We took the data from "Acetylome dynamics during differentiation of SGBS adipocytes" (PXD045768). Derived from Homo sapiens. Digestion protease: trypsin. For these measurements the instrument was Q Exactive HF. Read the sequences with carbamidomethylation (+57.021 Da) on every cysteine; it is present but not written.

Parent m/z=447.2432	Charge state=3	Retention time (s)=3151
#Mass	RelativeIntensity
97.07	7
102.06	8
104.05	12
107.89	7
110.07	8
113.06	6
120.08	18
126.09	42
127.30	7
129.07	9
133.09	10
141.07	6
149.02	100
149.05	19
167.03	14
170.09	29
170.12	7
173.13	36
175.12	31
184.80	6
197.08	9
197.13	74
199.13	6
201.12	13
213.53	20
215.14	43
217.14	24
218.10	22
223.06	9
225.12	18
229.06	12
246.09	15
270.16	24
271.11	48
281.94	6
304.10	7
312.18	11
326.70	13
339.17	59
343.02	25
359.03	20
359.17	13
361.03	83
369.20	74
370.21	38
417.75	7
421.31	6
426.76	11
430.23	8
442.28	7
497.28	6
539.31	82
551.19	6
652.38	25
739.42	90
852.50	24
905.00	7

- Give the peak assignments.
  y1 (175.12); y2 (312.18); y3 (369.20); y4 (539.31); y4²⁺ (270.16); y5 (652.38); y5²⁺ (326.70); y6 (739.42); y6²⁺ (370.21); y7 (852.50); y7²⁺ (426.76); y7-H2O²⁺ (417.75); b2-H2O (225.12); b3-H2O (339.17); a1 (102.06); a2 (215.14); int LS-CO (173.13); int LS (201.12); int NM-CO (218.10); int NM (246.09); int LNM (359.17); imm. M (104.05); imm. H (110.07); imm. K(ac)-NH3 (126.09)

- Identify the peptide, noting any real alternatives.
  {"ELNMLSLK[Acetyl]GHR": 0.99}

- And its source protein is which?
  Phosphoserine aminotransferase (PSAT1, Q9Y617), residues 326 to 336.

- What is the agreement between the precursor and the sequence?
  The calculated m/z comes out at 447.2432, for an error of 0.0 ppm.

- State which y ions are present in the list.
  y1, y2, y3, y4, y5, y6 and y7.

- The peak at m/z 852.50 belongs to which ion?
  The ion at m/z 852.50 is y7, corresponding to the last 7 residues (LSLKGHR), charge 1+.